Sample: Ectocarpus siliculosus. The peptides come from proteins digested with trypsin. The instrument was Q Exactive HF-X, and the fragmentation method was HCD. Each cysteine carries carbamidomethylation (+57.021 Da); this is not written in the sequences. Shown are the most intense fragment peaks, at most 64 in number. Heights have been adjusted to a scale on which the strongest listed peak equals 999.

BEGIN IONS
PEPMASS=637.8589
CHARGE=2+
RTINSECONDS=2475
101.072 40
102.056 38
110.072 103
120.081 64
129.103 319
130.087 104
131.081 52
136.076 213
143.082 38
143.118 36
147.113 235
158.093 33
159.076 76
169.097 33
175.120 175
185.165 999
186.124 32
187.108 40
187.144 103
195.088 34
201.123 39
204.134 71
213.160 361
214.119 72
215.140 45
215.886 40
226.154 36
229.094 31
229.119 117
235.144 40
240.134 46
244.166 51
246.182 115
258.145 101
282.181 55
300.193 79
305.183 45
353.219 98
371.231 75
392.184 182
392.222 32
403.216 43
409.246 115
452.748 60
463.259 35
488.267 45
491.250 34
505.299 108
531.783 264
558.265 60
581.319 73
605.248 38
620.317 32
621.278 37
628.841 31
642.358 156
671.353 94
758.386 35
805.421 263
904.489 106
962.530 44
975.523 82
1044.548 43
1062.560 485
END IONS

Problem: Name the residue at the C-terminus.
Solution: Lysine (K)

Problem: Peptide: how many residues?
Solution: The peptide has 12 residues.

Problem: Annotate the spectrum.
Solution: 147.11 = y1 +K, 204.13 = y2 +G, 305.18 = y3 +T, 505.30 = y5 +LS, 642.36 = y6 +H, 805.42 = y7 +Y, 403.22 = y7(2+), 904.49 = y8 +V, 452.75 = y8(2+), 975.52 = y9 +A, 488.27 = y9(2+), 1062.56 = y10 +S, 531.78 = y10(2+), 581.32 = y11(2+) +V, 213.16 = b2 +LV, 300.19 = b3 +S, 371.23 = b4 +A, 129.10 = y1-H2O, 130.09 = y1-NH3, 186.12 = y2-H2O, 187.11 = y2-NH3, 1044.55 = y10-H2O, 282.18 = b3-H2O, 353.22 = b4-H2O, 185.17 = a2, 131.08 = int SA-CO, 159.08 = int SA, 201.12 = int LS, 240.13 = int VSA-H2O, 258.15 = int VSA, 110.07 = immonium H, 136.08 = immonium Y

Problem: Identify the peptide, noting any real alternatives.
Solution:
1. LVSAVYHLSTGK (secure)

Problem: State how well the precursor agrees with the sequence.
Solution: The calculated value is m/z 637.8588, and the resulting error is +0.2 ppm.

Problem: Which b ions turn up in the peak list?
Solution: b2, b3 and b4.

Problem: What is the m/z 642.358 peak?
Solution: The peak at m/z 642.358 comes from y6, that is, the last 6 residues (HLSTGK), charge 1+.

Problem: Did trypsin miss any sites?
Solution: No site was missed.